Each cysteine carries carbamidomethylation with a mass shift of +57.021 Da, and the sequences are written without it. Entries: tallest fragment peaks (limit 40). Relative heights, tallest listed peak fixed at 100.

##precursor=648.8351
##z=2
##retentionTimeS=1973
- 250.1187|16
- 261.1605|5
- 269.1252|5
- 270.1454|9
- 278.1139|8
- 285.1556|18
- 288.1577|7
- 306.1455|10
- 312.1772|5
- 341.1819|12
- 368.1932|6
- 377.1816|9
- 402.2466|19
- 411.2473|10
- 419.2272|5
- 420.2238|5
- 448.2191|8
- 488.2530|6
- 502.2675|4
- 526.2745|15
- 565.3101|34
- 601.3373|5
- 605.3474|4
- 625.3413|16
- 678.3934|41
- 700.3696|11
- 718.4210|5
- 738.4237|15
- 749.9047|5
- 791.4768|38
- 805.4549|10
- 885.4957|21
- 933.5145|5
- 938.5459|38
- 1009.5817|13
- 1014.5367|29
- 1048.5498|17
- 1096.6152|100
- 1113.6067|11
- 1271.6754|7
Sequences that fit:
  TFDQSLMSLVR (very likely, 90%)
Modifications: none
Elemental formula: C56H93N15O18S
Cleavages seen: 5 of 10
Organism: Myxococcus xanthus
Neutral mass: 1295.656 Da
Cleavage: one end was not made by the enzyme
Assigned peaks:
| m/z | ion |
|---|---|
| 605.3474 | y5 |
| 718.4210 | y6 |
| 805.4549 | y7 |
| 933.5145 | y8 |
| 1048.5498 | y9 |

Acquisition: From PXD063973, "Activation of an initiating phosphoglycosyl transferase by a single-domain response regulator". Taxonomy: Myxococcus xanthus DK 1622. Recorded for this sample: strain: DK1622 background; material: cells. The digestion used trypsin. The mass spectrometer used was Orbitrap Exploris 480, with HCD as the fragmentation method.